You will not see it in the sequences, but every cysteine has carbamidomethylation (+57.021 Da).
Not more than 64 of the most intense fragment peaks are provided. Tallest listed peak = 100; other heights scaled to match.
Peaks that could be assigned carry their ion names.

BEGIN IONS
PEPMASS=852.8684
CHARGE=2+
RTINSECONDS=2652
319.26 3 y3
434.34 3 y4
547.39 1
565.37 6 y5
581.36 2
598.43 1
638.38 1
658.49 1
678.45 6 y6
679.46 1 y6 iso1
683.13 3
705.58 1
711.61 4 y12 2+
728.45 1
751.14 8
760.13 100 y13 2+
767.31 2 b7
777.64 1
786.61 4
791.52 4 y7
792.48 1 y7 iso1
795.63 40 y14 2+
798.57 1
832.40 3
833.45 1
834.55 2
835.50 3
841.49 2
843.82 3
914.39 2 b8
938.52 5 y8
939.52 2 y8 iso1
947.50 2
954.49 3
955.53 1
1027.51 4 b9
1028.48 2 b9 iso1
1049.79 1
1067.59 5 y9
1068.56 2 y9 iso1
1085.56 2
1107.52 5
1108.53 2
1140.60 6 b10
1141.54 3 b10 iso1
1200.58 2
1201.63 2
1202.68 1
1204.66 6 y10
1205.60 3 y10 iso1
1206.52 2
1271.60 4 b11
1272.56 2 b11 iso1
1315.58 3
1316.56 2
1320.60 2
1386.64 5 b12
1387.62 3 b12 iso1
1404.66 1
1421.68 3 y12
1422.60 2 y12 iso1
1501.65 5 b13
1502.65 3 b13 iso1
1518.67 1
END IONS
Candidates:
1. DAPGCHEFLLMDDGK, 0.99
Molecular formula: C72H109N19O25S2; Theoretical neutral mass: 1703.7283 Da; Precursor error: -3.6 ppm; Intensity explained: 76%; Cleavages seen: 12 of 14; Residues whose order the peaks leave open: G4-C5, G14-K15

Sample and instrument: organism=Chlamydomonas reinhardtii. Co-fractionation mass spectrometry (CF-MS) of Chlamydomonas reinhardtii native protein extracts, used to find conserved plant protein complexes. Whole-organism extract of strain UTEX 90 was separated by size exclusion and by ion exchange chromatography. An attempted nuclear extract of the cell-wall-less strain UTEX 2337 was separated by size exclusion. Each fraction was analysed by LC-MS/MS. The protease here was trypsin. Spectra were acquired by CID fragmentation. Fragment m/z values are accurate only to about 0.5.